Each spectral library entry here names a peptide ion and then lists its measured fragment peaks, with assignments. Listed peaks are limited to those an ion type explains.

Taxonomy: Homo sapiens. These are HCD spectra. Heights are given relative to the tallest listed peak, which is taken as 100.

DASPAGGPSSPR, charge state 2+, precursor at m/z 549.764
141.102 21 int. PA-CO
157.098 7 int. SP-CO
159.077 19 a2
169.098 18 int. PA
175.120 3 y1
185.093 3 int. SP
187.072 23 b2
226.119 3 int. PAG
238.120 13 int. ASP-H2O
246.110 2 a3
255.146 8 y2-NH3
256.092 3 b3-H2O
256.129 3 int. ASP
272.173 9 y2
274.104 4 b3
283.140 3 int. PAGG
353.146 2 b4-H2O
359.204 3 y3
413.215 58 y9^2+
446.238 3 y4
447.726 3 y10-H2O^2+
456.732 3 y10^2+
543.291 30 y5
600.313 20 y6
657.332 100 y7
728.370 54 y8
825.422 38 y9
Match confidence: 99%